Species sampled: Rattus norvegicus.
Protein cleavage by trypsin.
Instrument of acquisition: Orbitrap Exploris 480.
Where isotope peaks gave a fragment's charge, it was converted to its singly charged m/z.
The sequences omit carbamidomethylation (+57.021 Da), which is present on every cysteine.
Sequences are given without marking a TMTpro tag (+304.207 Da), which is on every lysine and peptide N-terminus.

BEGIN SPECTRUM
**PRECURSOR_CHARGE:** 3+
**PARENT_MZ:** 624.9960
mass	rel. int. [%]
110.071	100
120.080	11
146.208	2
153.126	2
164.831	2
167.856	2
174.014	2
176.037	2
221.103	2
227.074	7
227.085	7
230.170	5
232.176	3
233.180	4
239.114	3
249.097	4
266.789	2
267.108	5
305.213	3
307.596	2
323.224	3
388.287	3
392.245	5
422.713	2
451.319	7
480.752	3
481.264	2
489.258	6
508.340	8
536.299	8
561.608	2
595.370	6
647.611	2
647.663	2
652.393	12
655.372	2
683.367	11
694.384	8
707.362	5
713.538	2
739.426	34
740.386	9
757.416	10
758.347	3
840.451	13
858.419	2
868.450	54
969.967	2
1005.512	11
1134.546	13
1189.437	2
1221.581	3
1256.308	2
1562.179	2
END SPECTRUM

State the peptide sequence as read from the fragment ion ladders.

Precursor at m/z 624.9960 and 3+, hence neutral mass 1871.966 Da.

Series: y; read from: C-terminus; start: water plus a proton (19.018):
y1 451.319: +432.301 = K(+304.21)
y2 508.340: +57.021 = G
y3 595.370: +87.030 = S
y4 652.393: +57.023 = G
y5 739.426: +87.033 = S
Beyond the last y ion, up to the whole peptide (MH+): 1133.55 = residues left unassigned

b series from the N-terminal end, starting value H+ (1.007):
b1 392.245: +391.238 = S with the terminal +304.21
b3 536.299: +144.054 = a gap that may be G + S (this step gives no order)
b4 683.367: +147.068 = F
b5 740.386: +57.019 = G
b6 868.450: +128.064 = Q
b7 1005.512: +137.062 = H
b8 1134.546: +129.034 = E
b9 1221.581: +87.035 = S

Together the steps give S<gap 144.054>FGQHESGSGK, with each open stretch written as its mass.

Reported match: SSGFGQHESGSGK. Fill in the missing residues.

The gap of 144.054 is SG, calculated 144.053.
Whole peptide: calculated 1871.962 Da, measured 1871.966.

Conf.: 0.99
Identified fragments: 451.32 -> y1, 508.34 -> y2, 595.37 -> y3, 652.39 -> y4, 739.43 -> y5, 392.25 -> b1, 536.30 -> b3, 683.37 -> b4, 740.39 -> b5, 868.45 -> b6, 1005.51 -> b7, 1134.55 -> b8, 1221.58 -> b9, 655.37 -> a4, 840.45 -> a6, 239.11 -> int. HE-CO, 249.10 -> int. HE-H2O, 267.11 -> int. HE, 110.07 -> Imm-H, 120.08 -> Imm-F, 305.21 -> tag ion